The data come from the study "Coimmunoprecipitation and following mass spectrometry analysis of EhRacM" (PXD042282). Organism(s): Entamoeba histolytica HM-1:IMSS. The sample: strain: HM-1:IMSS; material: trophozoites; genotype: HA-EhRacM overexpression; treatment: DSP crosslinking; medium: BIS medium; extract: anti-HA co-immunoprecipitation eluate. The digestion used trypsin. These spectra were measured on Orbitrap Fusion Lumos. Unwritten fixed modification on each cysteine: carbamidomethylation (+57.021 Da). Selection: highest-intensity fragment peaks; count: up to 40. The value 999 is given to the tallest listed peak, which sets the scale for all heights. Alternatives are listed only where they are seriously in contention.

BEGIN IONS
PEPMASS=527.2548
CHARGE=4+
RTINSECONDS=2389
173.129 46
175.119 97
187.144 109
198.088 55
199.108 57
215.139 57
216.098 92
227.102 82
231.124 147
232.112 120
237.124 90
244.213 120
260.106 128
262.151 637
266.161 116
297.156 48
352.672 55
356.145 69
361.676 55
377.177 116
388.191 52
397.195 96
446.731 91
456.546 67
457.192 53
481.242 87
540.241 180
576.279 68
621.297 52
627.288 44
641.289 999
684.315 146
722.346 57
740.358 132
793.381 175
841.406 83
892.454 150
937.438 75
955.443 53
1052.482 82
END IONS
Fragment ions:
ion	m/z
y1 +R	175.119
y2 +S	262.151
y3 +D	377.177
y4 +Y	540.241
y5 +T	641.289
y6 +V	740.358
y7 +T	841.406
y8 +N	955.443
b2 +KH	266.161
b5 +PEE	621.297
b6 +T	722.346
b6(2+)	361.676
b7 +A	793.381
b7(2+)	397.195
b8 +V	892.454
b8(2+)	446.731
b9 +C	1052.482
b10(2+) +V	576.279
y8-18	937.438
y12-17(2+)	684.315
b6-18(2+)	352.672
b7-18(2+)	388.191
int(NT-18)	198.088
int(PE-28)	199.108
int(NT)	216.098
int(PE)	227.102
int(VC-28)	232.112
int(VC)	260.106
int(PEE)	356.145
int(PEET)	457.192
First choice: KHPEETAVCVNTVTYDSR (99%)
Formula: C88H140N26O32S
Calculated mass: 2104.9848 Da
Precursor error: +2.5 ppm
Cleavages seen: 14 of 17
Organism: Entamoeba histolytica
Observed mass: 2104.990 Da